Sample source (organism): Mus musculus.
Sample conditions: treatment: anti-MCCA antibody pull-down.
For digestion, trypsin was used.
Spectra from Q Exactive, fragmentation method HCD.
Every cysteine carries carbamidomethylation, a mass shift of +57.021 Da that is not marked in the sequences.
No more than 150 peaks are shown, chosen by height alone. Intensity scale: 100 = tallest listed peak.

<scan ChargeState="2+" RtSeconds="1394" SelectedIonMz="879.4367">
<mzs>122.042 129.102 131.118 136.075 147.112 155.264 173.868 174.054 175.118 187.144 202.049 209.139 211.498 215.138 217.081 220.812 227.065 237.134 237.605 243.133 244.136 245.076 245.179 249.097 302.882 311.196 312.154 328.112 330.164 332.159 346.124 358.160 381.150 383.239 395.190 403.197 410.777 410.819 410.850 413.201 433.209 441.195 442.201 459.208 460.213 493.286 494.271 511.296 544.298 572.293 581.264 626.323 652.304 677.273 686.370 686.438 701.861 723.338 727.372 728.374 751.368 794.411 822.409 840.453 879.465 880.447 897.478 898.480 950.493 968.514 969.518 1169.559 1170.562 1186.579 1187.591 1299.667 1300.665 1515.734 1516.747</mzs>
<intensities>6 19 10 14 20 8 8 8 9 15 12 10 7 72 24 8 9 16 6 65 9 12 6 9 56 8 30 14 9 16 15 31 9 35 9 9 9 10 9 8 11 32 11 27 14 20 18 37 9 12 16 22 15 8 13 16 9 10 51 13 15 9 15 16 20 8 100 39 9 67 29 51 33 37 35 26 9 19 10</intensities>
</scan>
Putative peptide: LEDTLW(diox)AGLTDQHVK
Confidence: probable
Other contenders: none in contention
PTMs: dioxidation on W6
Molecular formula: C77H120N20O27
Calculated mass: 1756.8632 Da
Precursor mass error: -2.5 ppm
Matched intensity: 73%
Backbone bonds with an ion: 12 of 14
Taxon: Mus musculus
Order taken from the database: L1-E2, H13-V14
Fragment annotation:
ion	m/z
y_8	897.478
a_2	215.138
y_9	968.514
b_2	243.133
y_6	727.372
y_10-17	1169.559
y_8 13C	898.480
y_4	511.296
y_10	1186.579
y_10 13C	1187.591
y_3	383.239
y_10-17 13C	1170.562
b_4-18	441.195
b_3	358.160
y_9 13C	969.518
b_4	459.208
y_11	1299.667
internal DT	217.081
y_5	626.323
y_4-18	493.286
y_1	147.112
y_1-18	129.102
y_13	1515.734
y_4-17	494.271
internal HV	237.134
internal LW(diox)	332.159
y_7	840.453
internal EDT	346.124
b_4 13C	460.213
internal EDT-18	328.112
y_6 13C	728.374
b_5	572.293
internal ED	245.076
internal TLW(diox)	433.209
b_4-18 13C	442.201
y_13 13C	1516.747
internal HV-28	209.139
a_5	544.298
internal ED-18	227.065
internal LW(diox)A	403.197
b_2 13C	244.136
a_3	330.164
y_9-18	950.493
y_11 13C	1300.665
internal DQH	381.150